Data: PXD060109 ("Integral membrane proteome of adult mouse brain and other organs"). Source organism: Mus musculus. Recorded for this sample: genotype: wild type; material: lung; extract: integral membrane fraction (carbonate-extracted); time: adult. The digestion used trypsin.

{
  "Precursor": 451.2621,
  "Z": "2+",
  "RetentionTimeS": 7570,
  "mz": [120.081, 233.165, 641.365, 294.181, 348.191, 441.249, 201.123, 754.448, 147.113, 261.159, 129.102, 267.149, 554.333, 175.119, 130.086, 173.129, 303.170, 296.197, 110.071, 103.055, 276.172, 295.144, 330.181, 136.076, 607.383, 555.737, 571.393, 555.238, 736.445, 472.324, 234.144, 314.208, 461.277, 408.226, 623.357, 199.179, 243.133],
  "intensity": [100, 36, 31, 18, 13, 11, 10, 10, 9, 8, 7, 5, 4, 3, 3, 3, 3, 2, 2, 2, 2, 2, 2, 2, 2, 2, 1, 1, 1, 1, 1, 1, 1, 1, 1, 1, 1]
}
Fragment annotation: 120.081 = F immonium, 129.102 = y1-H2O, 130.086 = y1-NH3, 147.113 = y1, 173.129 = internal-LS-CO, 201.123 = internal-LS, 233.165 = a2, 261.159 = b2, 267.149 = internal-FF-CO, 276.172 = y2-H2O, 294.181 = y2, 295.144 = internal-FF, 296.197 = internal-LSL-H2O, 314.208 = internal-LSL, 330.181 = b3-H2O, 348.191 = b3, 408.226 = internal-LFF, 441.249 = y3, 461.277 = b4, 554.333 = y4, 623.357 = y5-H2O, 641.365 = y5, 736.445 = y6-H2O, 754.448 = y6
Candidate: FLSLFFK
Reliability: firm
Mods: none; Molecular formula: C48H68N8O9; Calculated mass: 900.5109 Da; Precursor error: -1.4 ppm; Backbone bonds with an ion: 6 of 6; Protein: Calcium homeostasis modulator protein 2 (Calhm2, Q8VEC4); Protein's organism: Mus musculus; Neutral mass: 900.510 Da